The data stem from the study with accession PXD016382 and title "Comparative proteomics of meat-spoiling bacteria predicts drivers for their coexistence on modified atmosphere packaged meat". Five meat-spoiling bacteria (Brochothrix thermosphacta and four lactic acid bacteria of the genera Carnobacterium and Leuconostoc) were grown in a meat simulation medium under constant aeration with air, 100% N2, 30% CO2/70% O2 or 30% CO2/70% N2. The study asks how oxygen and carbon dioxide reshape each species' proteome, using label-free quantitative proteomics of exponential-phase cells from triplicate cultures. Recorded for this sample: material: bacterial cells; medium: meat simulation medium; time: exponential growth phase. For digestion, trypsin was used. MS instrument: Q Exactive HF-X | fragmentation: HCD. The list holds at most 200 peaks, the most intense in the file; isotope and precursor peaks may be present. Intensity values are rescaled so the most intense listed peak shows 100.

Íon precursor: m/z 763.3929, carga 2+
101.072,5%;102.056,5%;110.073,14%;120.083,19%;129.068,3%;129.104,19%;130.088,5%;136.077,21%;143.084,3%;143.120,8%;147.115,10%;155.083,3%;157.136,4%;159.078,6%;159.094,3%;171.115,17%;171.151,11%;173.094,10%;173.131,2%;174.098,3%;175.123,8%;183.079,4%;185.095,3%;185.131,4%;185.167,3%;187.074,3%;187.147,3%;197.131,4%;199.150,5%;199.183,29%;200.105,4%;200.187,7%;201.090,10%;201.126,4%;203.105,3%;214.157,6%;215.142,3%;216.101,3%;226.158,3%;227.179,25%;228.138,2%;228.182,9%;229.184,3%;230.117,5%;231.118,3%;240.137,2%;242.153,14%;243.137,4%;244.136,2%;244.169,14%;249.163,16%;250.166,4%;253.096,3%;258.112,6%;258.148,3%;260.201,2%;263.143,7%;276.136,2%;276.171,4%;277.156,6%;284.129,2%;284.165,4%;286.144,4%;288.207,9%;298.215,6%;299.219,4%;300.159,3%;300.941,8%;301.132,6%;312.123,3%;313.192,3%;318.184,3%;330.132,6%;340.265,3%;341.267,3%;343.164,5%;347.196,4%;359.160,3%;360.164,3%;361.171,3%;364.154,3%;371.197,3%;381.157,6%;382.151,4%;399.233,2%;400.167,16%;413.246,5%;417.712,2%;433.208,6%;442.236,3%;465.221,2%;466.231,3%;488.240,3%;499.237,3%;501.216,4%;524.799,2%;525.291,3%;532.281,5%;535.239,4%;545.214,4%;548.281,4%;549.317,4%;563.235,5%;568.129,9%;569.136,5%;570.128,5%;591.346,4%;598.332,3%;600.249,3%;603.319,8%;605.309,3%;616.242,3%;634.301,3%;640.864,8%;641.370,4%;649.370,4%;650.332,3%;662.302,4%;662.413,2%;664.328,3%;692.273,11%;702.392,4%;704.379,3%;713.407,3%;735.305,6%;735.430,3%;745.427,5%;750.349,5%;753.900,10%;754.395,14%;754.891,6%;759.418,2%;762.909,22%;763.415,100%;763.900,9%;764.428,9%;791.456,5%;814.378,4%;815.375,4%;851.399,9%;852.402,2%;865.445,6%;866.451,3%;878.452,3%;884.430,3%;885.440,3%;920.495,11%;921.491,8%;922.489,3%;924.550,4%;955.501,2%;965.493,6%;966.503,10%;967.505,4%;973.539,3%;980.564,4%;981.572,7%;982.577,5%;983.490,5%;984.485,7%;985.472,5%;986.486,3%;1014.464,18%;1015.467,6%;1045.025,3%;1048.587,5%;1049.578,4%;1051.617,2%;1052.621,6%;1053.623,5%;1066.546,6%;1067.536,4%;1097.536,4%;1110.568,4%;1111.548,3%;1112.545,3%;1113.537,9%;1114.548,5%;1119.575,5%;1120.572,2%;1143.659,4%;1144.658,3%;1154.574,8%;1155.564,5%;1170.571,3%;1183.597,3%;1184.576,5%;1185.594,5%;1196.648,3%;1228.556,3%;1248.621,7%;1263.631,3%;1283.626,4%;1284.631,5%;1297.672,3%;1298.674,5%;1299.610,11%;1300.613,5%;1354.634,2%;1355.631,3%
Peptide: LIADVYTSDREPF
Certainty: very high
Modified residues: none | Elemental formula: C69H104N16O23 | Cleavages seen: 8 of 12 | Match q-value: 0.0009 | Protein: Glutamine synthetase (glnA, A0A9Q3XSG2) | Residues: 96-108 | Neutral mass: 1524.771 Da
Interpreted peaks:
ion	m/z
E immonium	102.06
F immonium	120.08
Y immonium	136.08
a2	199.18
a2 isotope	200.19
b2	227.18
b2 isotope	228.18
b2 2nd isotope	229.18
y2	263.14
ADV internal	286.14
b3	298.22
IAD internal	300.16
b4	413.25
y4	548.28
y6	750.35
prec-H2O²⁺	754.40
prec-H2O²⁺ isotope	754.89
y7	851.40
y7 isotope	852.40
y8	1014.46
y8 isotope	1015.47
y9	1113.54
y9 isotope	1114.55
y10	1228.56
b11	1263.63
y11	1299.61
y11 isotope	1300.61